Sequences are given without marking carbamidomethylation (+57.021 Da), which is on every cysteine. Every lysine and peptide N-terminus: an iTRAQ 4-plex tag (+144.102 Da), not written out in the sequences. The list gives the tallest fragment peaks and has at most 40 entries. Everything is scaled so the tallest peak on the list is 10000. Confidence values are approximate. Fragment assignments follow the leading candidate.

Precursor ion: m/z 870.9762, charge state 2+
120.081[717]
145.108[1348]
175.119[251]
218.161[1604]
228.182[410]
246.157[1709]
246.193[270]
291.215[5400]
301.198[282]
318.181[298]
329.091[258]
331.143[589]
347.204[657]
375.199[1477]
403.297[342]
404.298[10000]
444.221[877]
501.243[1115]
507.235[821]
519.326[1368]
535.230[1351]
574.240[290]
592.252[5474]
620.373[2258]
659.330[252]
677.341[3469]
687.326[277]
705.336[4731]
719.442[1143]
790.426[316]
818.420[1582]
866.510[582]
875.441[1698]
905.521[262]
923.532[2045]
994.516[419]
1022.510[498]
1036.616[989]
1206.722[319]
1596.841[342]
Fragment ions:
291.215: y1 +K
404.298: y2 +L
519.326: y3 +D
620.373: y4 +T
719.442: y5 +V
866.510: y6 +F
923.532: y7 +G
1036.616: y8 +L
1206.722: y10 +GL
246.157: b1 +T
375.199: b2 +E
535.230: b3 +C
592.252: b4 +G
705.336: b5 +L
818.420: b6 +L
875.441: b7 +G
1022.510: b8 +F
905.521: y7-18
574.240: b4-18
687.326: b5-18
218.161: a1
347.204: a2
507.235: a3
677.341: a5
790.426: a6
994.516: a8
318.181: LGF internal
331.143: CGL internal
120.081: imm F
145.108: tag ion
Suggested sequence: TECGLLGFVTDLK
Confidence: near certain
Competing matches: none
PTMs: only the fixed ones
Molecular formula: C72[13C]6H129N17[15N]2O23S
Theoretical neutral mass: 1739.9371 Da
Intensity explained: 92%
Bond coverage: 12 of 12
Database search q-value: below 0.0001
Precursor neutral mass: 1739.938 Da

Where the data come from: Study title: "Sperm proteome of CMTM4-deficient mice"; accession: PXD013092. The sample material stems from Mus musculus. Sample conditions: material: sperm; itraq mix: Cmtm4 knockout and wild type. Digestion was done with trypsin. Acquisition was done on Q Exactive.